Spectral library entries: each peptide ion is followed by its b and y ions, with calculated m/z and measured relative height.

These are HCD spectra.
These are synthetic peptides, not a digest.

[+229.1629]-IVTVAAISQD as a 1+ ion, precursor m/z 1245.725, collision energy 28
1) 343.254|3.00% (b1)
2) 442.323|8.00% (b2)
3) 543.370|6.00% (b3)
4) 642.439|25.00% (b4)
5) 713.476|25.00% (b5)
6) 784.513|42.99% (b6)
7) 804.410|2.00% (y8)
8) 897.597|100.00% (b7)
9) 903.478|2.00% (y9)
10) 984.629|25.00% (b8)
11) 1112.688|17.00% (b9)

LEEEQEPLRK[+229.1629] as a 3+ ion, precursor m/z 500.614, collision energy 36
1) 243.134|18.99% (b2)
2) 266.692|1.00% (y2^2)
3) 371.760|29.00% (y4^2)
4) 376.276|10.00% (y1)
5) 436.282|7.00% (y5^2)
6) 500.311|23.00% (y6^2)
7) 564.832|29.00% (y7^2)
8) 629.354|100.00% (y8^2)
9) 693.875|58.01% (y9^2)
10) 742.514|3.00% (y4)

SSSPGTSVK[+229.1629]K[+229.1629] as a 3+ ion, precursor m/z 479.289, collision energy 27
1) 175.071|5.27% (b2)
2) 367.270|10.53% (y2^2)
3) 376.276|3.95% (y1)
4) 416.805|11.85% (y3^2)
5) 460.321|25.00% (y4^2)
6) 510.845|28.95% (y5^2)
7) 539.355|38.17% (y6^2)
8) 587.882|100.00% (y7^2)
9) 631.398|21.06% (y8^2)

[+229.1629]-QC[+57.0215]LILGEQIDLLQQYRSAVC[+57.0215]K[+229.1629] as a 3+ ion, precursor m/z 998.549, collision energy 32
1) 358.229|41.99% (b1)
2) 376.276|64.01% (y1)
3) 475.276|2.00% (y6^2)
4) 518.259|47.00% (b2)
5) 536.306|33.01% (y2)
6) 556.808|5.00% (y7^2)
7) 620.837|6.00% (y8^2)
8) 631.344|66.99% (b3)
9) 635.375|15.00% (y3)
10) 684.866|7.00% (y9^2)
11) 706.412|14.00% (y4)
12) 741.408|6.00% (y10^2)
13) 744.428|85.99% (b4)
14) 793.444|23.00% (y5)
15) 797.951|100.00% (y11^2)
16) 855.464|12.00% (y12^2)
17) 857.512|56.98% (b5)
18) 912.006|6.00% (y13^2)
19) 914.533|15.00% (b6)
20) 949.545|6.00% (y6)
21) 976.035|23.00% (y14^2)
22) 1040.557|12.00% (y15^2)
23) 1043.576|30.00% (b7)
24) 1069.067|50.98% (y16^2)
25) 1101.101|5.00% (b16^2)
26) 1112.608|7.00% (y7)
27) 1125.609|54.00% (y17^2)
28) 1144.617|4.00% (b17^2)
29) 1171.634|18.01% (b8)
30) 1180.136|7.00% (b18^2)
31) 1182.151|24.00% (y18^2)
32) 1229.670|8.00% (b19^2)
33) 1238.693|14.00% (y19^2)
34) 1240.667|9.00% (y8)
35) 1284.718|7.00% (b9)
36) 1309.685|6.00% (b20^2)
37) 1318.709|33.01% (y20^2)
38) 1368.726|9.00% (y9)
39) 1399.745|33.01% (b10)
40) 1481.810|9.00% (y10)
41) 1512.829|6.00% (b11)
42) 1594.894|7.00% (y11)
43) 1625.913|4.00% (b12)
44) 1709.921|5.00% (y12)
45) 1823.005|4.00% (y13)

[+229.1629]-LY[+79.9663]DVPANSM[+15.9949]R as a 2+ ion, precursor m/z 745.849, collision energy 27
1) 175.119|21.00% (y1)
2) 322.154|3.00% (y2)
3) 343.254|14.00% (b1)
4) 409.186|6.00% (y3)
5) 523.229|6.00% (y4)
6) 586.284|3.00% (b2)
7) 691.319|33.01% (y6)
8) 701.311|100.00% (b3)
9) 790.388|62.01% (y7)
10) 800.379|40.99% (b4)
11) 968.469|6.00% (b6)
12) 1082.512|5.00% (b7)
13) 1148.444|3.00% (y9)
14) 1169.544|2.00% (b8)

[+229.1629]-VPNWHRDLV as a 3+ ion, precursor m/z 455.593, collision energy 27
1) 118.086|23.81% (y1)
2) 231.170|5.95% (y2)
3) 320.182|38.11% (y5^2)
4) 329.239|70.23% (b1)
5) 413.222|22.62% (y6^2)
6) 432.240|9.53% (b5^2)
7) 502.298|51.19% (y4)
8) 510.290|8.34% (b6^2)
9) 518.770|11.90% (y8^2)
10) 540.334|100.00% (b3)
11) 567.804|85.76% (b7^2)
12) 624.346|61.92% (b8^2)
13) 639.357|91.69% (y5)
14) 726.414|17.86% (b4)
15) 825.437|17.86% (y6)
16) 939.480|3.57% (y7)

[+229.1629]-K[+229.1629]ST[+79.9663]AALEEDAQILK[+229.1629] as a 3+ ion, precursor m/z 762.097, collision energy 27
1) 294.218|5.00% (b1^2)
2) 337.734|2.00% (b2^2)
3) 365.755|2.00% (y4^2)
4) 376.276|56.98% (y1)
5) 428.241|31.01% (b3^2)
6) 463.759|10.00% (b4^2)
7) 489.360|100.00% (y2)
8) 499.278|50.00% (b5^2)
9) 555.820|42.99% (b6^2)
10) 587.428|2.00% (b1)
11) 602.444|48.00% (y3)
12) 620.341|41.99% (b7^2)
13) 684.862|34.01% (b8^2)
14) 742.376|79.00% (b9^2)
15) 777.894|46.00% (b10^2)
16) 801.540|33.01% (y5)
17) 841.924|60.01% (b11^2)
18) 898.466|40.99% (b12^2)
19) 916.567|14.00% (y6)
20) 955.008|13.00% (b13^2)
21) 1045.609|11.00% (y7)
22) 1174.652|10.00% (y8)
23) 1287.736|8.00% (y9)
24) 1358.773|3.00% (y10)
25) 1429.810|6.00% (y11)

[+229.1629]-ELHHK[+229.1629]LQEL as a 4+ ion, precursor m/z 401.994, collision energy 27
1) 132.102|18.99% (y1)
2) 249.476|3.00% (b4^3)
3) 305.182|2.00% (b3^2)
4) 368.562|73.00% (b5^3)
5) 373.711|18.01% (b4^2)
6) 406.257|70.02% (b6^3)
7) 448.943|100.00% (b7^3)
8) 472.297|7.00% (b2)
9) 491.957|79.00% (b8^3)
10) 552.340|5.00% (b5^2)
11) 608.882|4.00% (b6^2)
12) 609.356|28.00% (b3)

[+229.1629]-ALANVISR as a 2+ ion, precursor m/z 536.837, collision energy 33
1) 175.119|100.00% (y1)
2) 262.151|11.00% (y2)
3) 301.207|56.01% (b1)
4) 375.235|9.00% (y3)
5) 414.291|28.00% (b2)
6) 474.303|7.00% (y4)
7) 485.328|20.00% (b3)
8) 588.346|10.00% (y5)
9) 599.371|89.01% (b4)
10) 659.383|27.00% (y6)
11) 698.440|95.02% (b5)
12) 772.468|37.01% (y7)
13) 811.524|41.99% (b6)
14) 898.556|27.00% (b7)

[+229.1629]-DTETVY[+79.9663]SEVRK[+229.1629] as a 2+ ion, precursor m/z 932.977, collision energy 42
1) 345.197|100.00% (b1)
2) 376.276|89.01% (y1)
3) 446.245|32.01% (b2)
4) 532.377|12.00% (y2)
5) 575.287|56.01% (b3)
6) 631.445|43.99% (y3)
7) 676.335|37.99% (b4)
8) 745.342|7.00% (b10^2)
9) 760.882|4.00% (y10^2)
10) 775.404|24.00% (b5)
11) 847.520|7.00% (y5)
12) 1018.433|9.00% (b6)
13) 1090.550|6.00% (y6)
14) 1234.508|5.00% (b8)
15) 1290.666|4.00% (y8)
16) 1333.576|5.00% (b9)
17) 1520.756|6.00% (y10)

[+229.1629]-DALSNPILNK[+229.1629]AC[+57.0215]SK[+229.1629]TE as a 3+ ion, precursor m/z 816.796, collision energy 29
1) 345.197|45.00% (b1)
2) 416.234|35.01% (b2)
3) 529.318|35.01% (b3)
4) 606.366|5.00% (y3)
5) 616.350|25.00% (b4)
6) 641.365|15.00% (y7^2)
7) 693.398|15.00% (y4)
8) 698.387|25.00% (y8^2)
9) 730.393|70.02% (b5)
10) 754.929|25.00% (y9^2)
11) 762.961|39.99% (b10^2)
12) 798.480|30.00% (b11^2)
13) 811.471|100.00% (y10^2)
14) 827.446|5.00% (b6)
15) 853.429|25.00% (y5)
16) 859.997|60.01% (y11^2)
17) 878.495|10.00% (b12^2)
18) 917.019|10.00% (y12^2)
19) 924.466|30.00% (y6)
20) 940.530|15.00% (b7)
21) 960.535|30.00% (y13^2)
22) 1017.077|10.00% (y14^2)
23) 1052.595|20.00% (y15^2)
24) 1053.614|15.00% (b8)
25) 1395.767|10.00% (y8)
26) 1508.851|10.00% (y9)

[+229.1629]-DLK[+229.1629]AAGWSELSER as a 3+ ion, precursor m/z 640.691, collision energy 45
1) 175.119|100.00% (y1)
2) 304.162|7.00% (y2)
3) 345.197|89.01% (b1)
4) 391.194|9.00% (y3)
5) 408.273|17.00% (b3^2)
6) 443.792|18.99% (b4^2)
7) 458.281|20.00% (b2)
8) 479.310|18.99% (b5^2)
9) 504.278|30.00% (y4)
10) 507.821|34.01% (b6^2)
11) 600.861|15.00% (b7^2)
12) 633.320|7.00% (y5)
13) 644.377|18.01% (b8^2)
14) 708.898|18.01% (b9^2)
15) 720.352|10.00% (y6)
16) 731.896|3.00% (y11^2)
17) 788.438|7.00% (y12^2)
18) 815.539|2.00% (b3)
19) 906.432|5.00% (y7)
20) 957.613|3.00% (b5)
21) 963.453|9.00% (y8)
22) 1014.635|2.00% (b6)
23) 1034.490|9.00% (y9)
24) 1105.527|10.00% (y10)

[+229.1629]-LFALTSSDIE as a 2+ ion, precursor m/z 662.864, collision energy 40
1) 148.060|16.00% (y1)
2) 261.145|11.00% (y2)
3) 343.254|30.00% (b1)
4) 490.323|37.99% (b2)
5) 561.360|100.00% (b3)
6) 674.444|66.02% (b4)
7) 775.492|20.00% (b5)
8) 862.524|4.00% (b6)
9) 949.556|2.00% (b7)
10) 1064.583|27.00% (b8)

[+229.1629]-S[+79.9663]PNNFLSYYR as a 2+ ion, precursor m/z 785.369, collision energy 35
1) 175.119|56.01% (y1)
2) 338.182|13.00% (y2)
3) 397.169|81.98% (b1)
4) 501.246|12.00% (y3)
5) 587.288|3.00% (y9^2)
6) 588.278|22.00% (y4)
7) 608.264|6.00% (b3)
8) 701.362|15.00% (y5)
9) 722.307|12.00% (b4)
10) 848.430|14.00% (y6)
11) 869.376|8.00% (b5)
12) 962.473|13.00% (y7)
13) 982.460|4.00% (b6)
14) 1069.492|2.00% (b7)
15) 1076.516|10.00% (y8)
16) 1173.569|100.00% (y9)